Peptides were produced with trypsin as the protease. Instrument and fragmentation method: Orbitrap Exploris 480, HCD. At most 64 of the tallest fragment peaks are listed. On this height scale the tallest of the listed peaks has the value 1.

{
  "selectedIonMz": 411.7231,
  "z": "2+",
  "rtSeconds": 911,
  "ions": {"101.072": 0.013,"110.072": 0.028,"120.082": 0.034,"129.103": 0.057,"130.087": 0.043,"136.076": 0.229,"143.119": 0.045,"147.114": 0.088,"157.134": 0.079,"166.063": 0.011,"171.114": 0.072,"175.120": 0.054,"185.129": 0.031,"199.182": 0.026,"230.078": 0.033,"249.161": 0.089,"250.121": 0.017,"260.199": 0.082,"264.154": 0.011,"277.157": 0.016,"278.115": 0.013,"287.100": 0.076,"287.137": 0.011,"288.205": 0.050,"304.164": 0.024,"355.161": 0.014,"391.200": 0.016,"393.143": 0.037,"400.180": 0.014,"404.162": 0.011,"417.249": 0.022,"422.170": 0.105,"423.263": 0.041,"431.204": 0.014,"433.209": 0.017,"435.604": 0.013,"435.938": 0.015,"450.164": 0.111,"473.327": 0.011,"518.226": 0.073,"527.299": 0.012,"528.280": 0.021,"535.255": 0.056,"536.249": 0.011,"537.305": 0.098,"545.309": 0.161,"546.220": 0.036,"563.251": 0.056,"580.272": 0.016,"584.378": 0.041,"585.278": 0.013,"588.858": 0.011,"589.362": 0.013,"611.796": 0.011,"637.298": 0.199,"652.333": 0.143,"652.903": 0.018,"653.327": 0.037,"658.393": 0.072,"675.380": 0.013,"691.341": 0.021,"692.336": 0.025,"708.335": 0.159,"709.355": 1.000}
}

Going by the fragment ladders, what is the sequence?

The precursor, m/z 411.7231 with charge state 2+, has neutral mass 821.432 Da.

y ladder (C-terminus first), start = water + proton (19.018):
y1 147.114: +128.096 = K
y2 260.199: +113.085 = L/I
y3 423.263: +163.064 = Y
y4 537.305: +114.042 = N
y5 652.333: +115.028 = D
y6 709.355: +57.022 = G
MH+ minus the last y ion: 113.08 = L/I

b fragments, read from the N-terminus, starting with one proton (1.007):
b2 171.114: +170.107 = a gap (could be A + V, or G + L/I, in either order)
b4 400.180: +229.066 = a gap (could be D + N, in either order)
b5 563.251: +163.071 = Y
Remaining mass between the last b ion and MH+ - H2O: 241.18 = a gap (could be K + L/I, in either order)

The matching peptide is LGDNYLK; 821.428 Da is its calculated mass. The steps do not tell L from I, so the letters chosen there are not shown by the ladders.

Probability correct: 99%
Interpreted peaks: y1 = 147.114, y2 = 260.199, y3 = 423.263, y4 = 537.305, y5 = 652.333, y6 = 709.355, b2 = 171.114, b4 = 400.180, b5 = 563.251, y1-H2O = 129.103, y1-NH3 = 130.087, y6-H2O = 691.341, b5-NH3 = 546.220, a2 = 143.119, a5 = 535.255, internal DN = 230.078, internal YL-CO = 249.161, internal NY-CO = 250.121, internal YL = 277.157, internal NY = 278.115, internal GDN = 287.100, internal NYL = 391.200, internal DNY = 393.143, internal GDNY = 450.164, immonium Y = 136.076